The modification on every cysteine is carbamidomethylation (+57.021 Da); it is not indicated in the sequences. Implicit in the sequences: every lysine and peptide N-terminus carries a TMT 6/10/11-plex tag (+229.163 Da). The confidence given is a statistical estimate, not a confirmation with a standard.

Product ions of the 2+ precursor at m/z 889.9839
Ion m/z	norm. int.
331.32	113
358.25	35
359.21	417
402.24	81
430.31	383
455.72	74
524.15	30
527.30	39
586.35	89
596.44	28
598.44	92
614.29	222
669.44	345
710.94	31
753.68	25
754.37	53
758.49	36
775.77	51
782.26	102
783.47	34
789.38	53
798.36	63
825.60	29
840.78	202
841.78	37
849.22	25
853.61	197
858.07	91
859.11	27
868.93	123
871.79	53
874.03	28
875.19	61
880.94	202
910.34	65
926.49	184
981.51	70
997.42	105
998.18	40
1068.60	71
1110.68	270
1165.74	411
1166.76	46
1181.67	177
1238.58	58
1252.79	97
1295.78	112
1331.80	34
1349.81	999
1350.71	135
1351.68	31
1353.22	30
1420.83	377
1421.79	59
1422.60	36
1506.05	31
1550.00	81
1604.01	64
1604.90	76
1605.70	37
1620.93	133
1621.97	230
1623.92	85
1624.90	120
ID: EAPSPAAGAEAGGPLVR
Match probability: 99%
Calculated monoisotopic mass: 1777.9526 Da; Share of listed intensity explained: 75%; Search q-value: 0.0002; From protein: Phosphatidylinositol-3 (PAPYR_5526, A0ABQ8UHN8); Protein positions: 578-594; Species: Paratrimastix pyriformis; Observed mass: 1777.953 Da; Order taken from the database: G8-A9, P14-L15
Explained peaks: 598.44: y6, 669.44: y7, 798.36: y8, 926.49: y10, 997.42: y11, 1068.60: y12, 1165.74: y13, 1252.79: y14, 1349.81: y15, 1420.83: y16, 710.94: y16++, 359.21: b1, 430.31: b2, 527.30: b3, 614.29: b4, 782.26: b6, 853.61: b7, 981.51: b9, 1110.68: b10, 1181.67: b11, 1238.58: b12, 1295.78: b13, 1506.05: b15, 1604.90: b16, 1331.80: y15-H2O, 596.44: b4-H2O, 331.32: a1, 402.24: a2, 586.35: a4, 754.37: a6, 825.60: a7, 880.94: p-H2O++, 1166.76: y13 13C, 1350.71: y15 13C, 1421.79: y16 13C

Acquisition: Sample origin: Paratrimastix pyriformis. Conditions of this sample: material: cells; tmt channels: differential centrifugation subcellular fractions (LOPIT). The proteins had been digested by trypsin. Instrument: Orbitrap Fusion (fragmentation by CID). Expect fragment mass errors of up to 0.5 m/z.